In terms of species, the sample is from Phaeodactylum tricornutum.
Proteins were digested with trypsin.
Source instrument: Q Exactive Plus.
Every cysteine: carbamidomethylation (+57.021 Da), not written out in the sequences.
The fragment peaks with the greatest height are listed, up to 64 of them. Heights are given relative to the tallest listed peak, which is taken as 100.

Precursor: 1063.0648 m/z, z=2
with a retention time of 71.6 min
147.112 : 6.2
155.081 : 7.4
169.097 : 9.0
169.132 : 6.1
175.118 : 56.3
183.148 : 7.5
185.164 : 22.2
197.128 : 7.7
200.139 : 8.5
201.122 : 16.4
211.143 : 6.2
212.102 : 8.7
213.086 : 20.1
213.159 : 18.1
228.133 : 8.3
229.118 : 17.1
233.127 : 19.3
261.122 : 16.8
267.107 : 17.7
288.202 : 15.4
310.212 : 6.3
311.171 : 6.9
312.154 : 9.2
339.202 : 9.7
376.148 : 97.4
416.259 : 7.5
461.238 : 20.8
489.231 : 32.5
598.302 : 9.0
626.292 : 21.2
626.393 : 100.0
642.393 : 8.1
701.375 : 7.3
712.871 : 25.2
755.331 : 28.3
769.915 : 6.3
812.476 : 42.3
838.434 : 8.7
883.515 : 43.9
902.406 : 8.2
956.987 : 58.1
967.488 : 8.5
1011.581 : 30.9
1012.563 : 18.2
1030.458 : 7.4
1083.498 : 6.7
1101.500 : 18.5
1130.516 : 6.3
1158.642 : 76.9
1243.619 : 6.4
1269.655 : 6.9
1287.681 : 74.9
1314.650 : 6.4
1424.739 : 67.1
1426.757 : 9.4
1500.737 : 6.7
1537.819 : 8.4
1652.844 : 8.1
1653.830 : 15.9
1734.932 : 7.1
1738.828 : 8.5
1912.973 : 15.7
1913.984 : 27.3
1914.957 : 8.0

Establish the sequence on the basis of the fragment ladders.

A precursor at m/z 1063.0648 with charge 2+ means a neutral mass of 2124.115 Da.

y ions read from the C-terminal end; the starting point is water plus a proton (19.018):
y1 175.118: +156.100 = R
y2 288.202: +113.084 = L/I
y3 416.259: +128.057 = Q
y5 626.393: +210.134 = a mass that would fit L/I + P
y6 812.476: +186.083 = W
y7 883.515: +71.039 = A
y8 1011.581: +128.066 = Q
y9 1158.642: +147.061 = F
y10 1287.681: +129.039 = E
y11 1424.739: +137.058 = H
y12 1537.819: +113.080 = L/I
y13 1652.844: +115.025 = D
y15 1912.973: +260.129 = a mass that would fit L/I + M(+15.99), or P + Y
Gap between the last y ion and the whole peptide (MH+): 212.15 = a mass that would fit L/I + V

b ladder as read from the N-terminus, with a proton (1.007) as the base:
b2 213.159: +212.152 = a mass that would fit L/I + V
b3 310.212: +97.053 = P
b? 701.375: +391.163 = an unresolved gap
b? 838.434: +137.059 = H
b? 967.488: +129.054 = E

From b 310.212, y 1652.844 and the neutral mass: 163.07 = Y

The steps fix (212.152 Da)PYDLHEFQAW(210.134 Da)QLR, where a mass stands for residues that they leave open. Leu and Ile weigh the same, so both are written L.

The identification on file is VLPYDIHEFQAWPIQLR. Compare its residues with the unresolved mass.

212.152 Da is VL, whose residues add up to 212.152.
210.134 Da is PI, whose residues add up to 210.137.
Total: 2124.116 Da calculated, 2124.115 Da from the precursor.

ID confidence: near certain, 99%
Peak assignments:
175.118: y(1)
288.202: y(2)
416.259: y(3)
626.393: y(5)
812.476: y(6)
883.515: y(7)
1011.581: y(8)
1158.642: y(9)
1287.681: y(10)
1424.739: y(11)
712.871: y(11)^2+
1537.819: y(12)
1652.844: y(13)
1912.973: y(15)
956.987: y(15)^2+
213.159: b(2)
310.212: b(3)
701.375: b(6)
838.434: b(7)
967.488: b(8)
1269.655: y(10)-H2O
185.164: a(2)
183.148: int. LP-CO
201.122: int. DI-CO
211.143: int. LP
229.118: int. DI
233.127: int. PY-CO
261.122: int. PY
267.107: int. HE
339.202: int. PIQ
376.148: int. PYD
489.231: int. LPYD
626.292: int. PYDIH
755.331: int. PYDIHE
1913.984: y(15) isotope